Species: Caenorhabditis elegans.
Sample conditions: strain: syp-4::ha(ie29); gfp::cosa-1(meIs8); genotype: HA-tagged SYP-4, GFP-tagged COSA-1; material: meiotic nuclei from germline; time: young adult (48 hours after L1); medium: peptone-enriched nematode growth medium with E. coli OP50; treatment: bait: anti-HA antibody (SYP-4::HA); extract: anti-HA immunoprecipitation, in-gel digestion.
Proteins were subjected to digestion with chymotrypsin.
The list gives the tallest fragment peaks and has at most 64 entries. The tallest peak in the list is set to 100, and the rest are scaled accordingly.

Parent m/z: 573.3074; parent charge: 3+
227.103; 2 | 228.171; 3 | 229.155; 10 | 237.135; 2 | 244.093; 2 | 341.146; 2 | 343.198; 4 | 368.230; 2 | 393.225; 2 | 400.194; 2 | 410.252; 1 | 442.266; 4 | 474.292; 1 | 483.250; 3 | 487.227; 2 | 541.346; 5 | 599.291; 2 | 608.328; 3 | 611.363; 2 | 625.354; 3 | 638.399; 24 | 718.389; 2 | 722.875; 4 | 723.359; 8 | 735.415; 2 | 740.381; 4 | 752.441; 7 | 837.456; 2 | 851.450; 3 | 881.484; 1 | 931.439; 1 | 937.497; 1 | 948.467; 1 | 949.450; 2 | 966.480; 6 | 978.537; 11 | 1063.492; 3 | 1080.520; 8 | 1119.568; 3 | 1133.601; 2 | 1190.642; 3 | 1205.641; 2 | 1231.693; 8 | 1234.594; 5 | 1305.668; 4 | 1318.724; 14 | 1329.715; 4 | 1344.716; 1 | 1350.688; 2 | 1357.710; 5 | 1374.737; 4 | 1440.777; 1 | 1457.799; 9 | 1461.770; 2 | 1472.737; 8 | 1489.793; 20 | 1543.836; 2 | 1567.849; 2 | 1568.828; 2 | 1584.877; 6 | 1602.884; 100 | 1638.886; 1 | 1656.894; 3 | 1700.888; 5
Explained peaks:
229.155 y2+ +PL
541.346 y5+ +GVR
638.399 y6+ +P
752.441 y7+ +N
881.484 y8+ +E
978.537 y9+ +P
1231.693 y11+ +PR
1318.724 y12+ +S
1602.884 y14+ +QR
244.093 b2+ +DQ
400.194 b3+ +R
487.227 b4+ +S
740.381 b6+ +PR
966.480 b8+ +PE
1080.520 b9+ +N
1234.594 b11+ +PG
368.230 y3-NH3+
735.415 y7-NH3+
1457.799 y13-NH3+
1584.877 y14-H2O+
723.359 b6-NH3+
948.467 b8-H2O+
949.450 b8-NH3+
1063.492 b9-NH3+
1472.737 b13-NH3+
227.103 internal PE
341.146 internal PEN
410.252 internal PGVR
ID: DQRSPRPENPGVRPL (very strong, 99%)
Chemical formula: C72H120N26O23 | Bonds covered: 11 of 14 | Source protein: Hydroxyacid-oxoacid transhydrogenase, mitochondrial (hphd-1, Q9U2M4) | Taxon: Caenorhabditis elegans | Precursor neutral mass: 1716.900 Da | Stretches of unproven order: P5-R6, V12-R13, P14-L15